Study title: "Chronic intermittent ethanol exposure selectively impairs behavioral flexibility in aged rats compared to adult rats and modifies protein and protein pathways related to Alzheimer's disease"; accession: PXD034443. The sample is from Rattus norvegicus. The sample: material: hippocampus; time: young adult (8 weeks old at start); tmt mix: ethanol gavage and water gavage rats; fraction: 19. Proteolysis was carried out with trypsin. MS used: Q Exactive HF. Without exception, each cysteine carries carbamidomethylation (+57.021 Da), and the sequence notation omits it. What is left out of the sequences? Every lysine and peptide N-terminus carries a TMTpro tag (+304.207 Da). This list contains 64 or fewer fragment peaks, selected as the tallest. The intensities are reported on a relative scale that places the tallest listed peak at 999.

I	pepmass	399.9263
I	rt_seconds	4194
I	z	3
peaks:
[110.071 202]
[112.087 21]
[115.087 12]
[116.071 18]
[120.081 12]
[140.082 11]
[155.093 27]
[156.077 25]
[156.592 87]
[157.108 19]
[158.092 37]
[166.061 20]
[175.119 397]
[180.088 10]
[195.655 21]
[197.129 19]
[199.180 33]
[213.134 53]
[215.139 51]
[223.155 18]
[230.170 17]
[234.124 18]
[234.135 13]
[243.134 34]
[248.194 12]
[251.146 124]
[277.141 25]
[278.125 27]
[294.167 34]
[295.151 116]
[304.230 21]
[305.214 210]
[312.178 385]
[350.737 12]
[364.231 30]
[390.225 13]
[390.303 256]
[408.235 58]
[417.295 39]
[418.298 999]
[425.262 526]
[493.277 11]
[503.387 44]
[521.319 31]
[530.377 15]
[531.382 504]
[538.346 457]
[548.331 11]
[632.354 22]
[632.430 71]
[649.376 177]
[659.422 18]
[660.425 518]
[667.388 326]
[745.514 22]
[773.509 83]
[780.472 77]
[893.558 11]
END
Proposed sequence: LLELLHR
Certainty: 50%
Close rivals: ILELLHR, 50%
I/L variants: identical fragment masses.
Assignments for the first candidate:
175.119  y1
312.178  y2
156.592  y2(2+)
425.262  y3
213.134  y3(2+)
538.346  y4
667.388  y5
780.472  y6
418.298  b1
531.382  b2
660.425  b3
773.509  b4
157.108  y1-H2O
158.092  y1-NH3
294.167  y2-H2O
295.151  y2-NH3
408.235  y3-NH3
521.319  y4-NH3
649.376  y5-H2O
390.303  a1
503.387  a2
632.430  a3
745.514  a4
215.139  int. LE-CO
243.134  int. LE
493.277  int. ELLH
110.071  imm H
112.087  imm R-NH3
305.214  cleaved tag